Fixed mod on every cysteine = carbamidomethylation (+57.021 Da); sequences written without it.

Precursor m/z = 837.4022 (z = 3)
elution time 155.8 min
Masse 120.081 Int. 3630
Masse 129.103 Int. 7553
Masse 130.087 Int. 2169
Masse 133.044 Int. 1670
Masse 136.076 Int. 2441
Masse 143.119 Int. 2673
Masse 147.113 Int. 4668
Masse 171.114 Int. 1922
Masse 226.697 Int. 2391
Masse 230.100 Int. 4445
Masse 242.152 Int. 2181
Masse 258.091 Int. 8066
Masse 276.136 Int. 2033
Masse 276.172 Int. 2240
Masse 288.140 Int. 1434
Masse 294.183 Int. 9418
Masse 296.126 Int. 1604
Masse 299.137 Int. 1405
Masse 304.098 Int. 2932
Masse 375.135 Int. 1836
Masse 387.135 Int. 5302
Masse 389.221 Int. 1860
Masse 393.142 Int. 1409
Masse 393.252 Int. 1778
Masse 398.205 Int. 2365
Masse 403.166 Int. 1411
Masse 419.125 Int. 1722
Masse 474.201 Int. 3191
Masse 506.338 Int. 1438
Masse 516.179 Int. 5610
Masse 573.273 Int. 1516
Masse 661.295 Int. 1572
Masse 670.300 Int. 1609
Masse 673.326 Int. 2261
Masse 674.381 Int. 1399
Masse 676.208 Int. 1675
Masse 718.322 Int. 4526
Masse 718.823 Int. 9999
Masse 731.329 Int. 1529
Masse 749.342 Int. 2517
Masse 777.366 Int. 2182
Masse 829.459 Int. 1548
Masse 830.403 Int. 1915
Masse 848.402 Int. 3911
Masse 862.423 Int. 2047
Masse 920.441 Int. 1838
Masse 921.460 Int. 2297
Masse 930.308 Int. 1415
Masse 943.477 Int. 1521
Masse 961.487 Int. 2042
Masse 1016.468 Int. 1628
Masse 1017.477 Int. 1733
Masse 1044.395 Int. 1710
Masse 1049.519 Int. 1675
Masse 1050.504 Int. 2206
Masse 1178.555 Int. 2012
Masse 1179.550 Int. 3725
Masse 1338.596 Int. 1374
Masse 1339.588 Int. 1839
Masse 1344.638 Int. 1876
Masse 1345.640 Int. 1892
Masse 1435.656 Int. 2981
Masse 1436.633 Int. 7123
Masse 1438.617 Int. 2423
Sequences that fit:
  VADGMVFGALLPCEECSGQ[Ammonia-loss]LVFK (0.40)
Neutral mass: 2509.185 Da
Identified fragments: 147.113 y1 | 294.183 y2 | 393.252 y3 | 506.338 y4 | 674.381 y6 | 921.460 y8 | 1050.504 y9 | 1179.550 y10 | 1339.588 y11 | 670.300 y11²⁺ | 1436.633 y12 | 718.823 y12²⁺ | 171.114 b2 | 474.201 b5 | 573.273 b6 | 777.366 b8 | 848.402 b9 | 961.487 b10 | 129.103 y1-H2O | 130.087 y1-NH3 | 276.172 y2-H2O | 661.295 y11-H2O²⁺ | 830.403 b9-H2O | 943.477 b10-H2O | 143.119 a2 | 242.152 int GAL | 258.091 int PC | 276.136 int FGA | 288.140 int GMV | 304.098 int DGM | 375.135 int ADGM | 387.135 int PCE | 389.221 int FGAL | 403.166 int DGMV | 419.125 int CEE | 516.179 int PCEE | 676.208 int PCEEC | 120.081 imm F | 133.044 imm C(cam)

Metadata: This one is from Homo sapiens. Recorded for this sample: strain: HEK293T; material: nuclear extract; extract: pull-down with biotinylated G4-containing core promoter DNA; treatment: vehicle (DMSO). The peptides come from proteins digested with trypsin. Precursors were fragmented using HCD; instrument: Orbitrap Exploris 480.